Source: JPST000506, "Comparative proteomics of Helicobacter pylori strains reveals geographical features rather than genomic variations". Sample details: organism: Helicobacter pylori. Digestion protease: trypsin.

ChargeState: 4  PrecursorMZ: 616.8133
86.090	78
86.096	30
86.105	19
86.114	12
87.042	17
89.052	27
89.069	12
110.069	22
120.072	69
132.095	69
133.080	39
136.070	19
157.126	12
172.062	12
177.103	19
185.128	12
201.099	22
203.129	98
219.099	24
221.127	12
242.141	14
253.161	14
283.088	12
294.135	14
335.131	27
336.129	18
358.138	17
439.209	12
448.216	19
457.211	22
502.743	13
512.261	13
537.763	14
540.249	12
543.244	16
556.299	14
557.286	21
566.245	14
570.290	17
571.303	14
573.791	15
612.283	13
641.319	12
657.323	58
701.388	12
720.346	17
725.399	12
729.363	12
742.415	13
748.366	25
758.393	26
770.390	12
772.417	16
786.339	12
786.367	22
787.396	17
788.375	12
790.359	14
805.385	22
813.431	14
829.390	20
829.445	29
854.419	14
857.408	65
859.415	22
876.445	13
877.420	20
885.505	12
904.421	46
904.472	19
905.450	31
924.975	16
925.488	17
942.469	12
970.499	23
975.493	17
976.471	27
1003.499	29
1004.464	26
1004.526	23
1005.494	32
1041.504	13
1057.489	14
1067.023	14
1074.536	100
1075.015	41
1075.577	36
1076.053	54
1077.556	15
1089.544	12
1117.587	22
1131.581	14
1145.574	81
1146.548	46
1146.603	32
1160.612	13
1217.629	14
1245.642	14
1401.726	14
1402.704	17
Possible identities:
1) NGYLYHGVVAAFAESLRENGIAL: firm
Modifications: none | Chemical formula: C112H170N30O33 | Calculated monoisotopic mass: 2463.2547 Da | Share of listed intensity explained: 23% | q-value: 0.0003 | Source protein: Large ribosomal subunit protein uL18 (rplR, P56043) | Measured neutral mass: 2463.224 Da
Marked peaks: {"b10": 1074.536, "b11": 1145.574, "b8": 904.421, "b20²⁺": 1075.015, "immonium L/I": 86.096, "b9": 1003.499, "b3": 335.131, "int. RENG": 457.211, "immonium H": 110.069, "b4": 448.216, "a9": 975.493, "y7": 772.417, "b17²⁺": 924.975, "b10²⁺": 537.763, "b15²⁺": 790.359, "b10-NH3": 1057.489, "b21²⁺": 1131.581, "y8": 885.505, "y2-H2O": 185.128}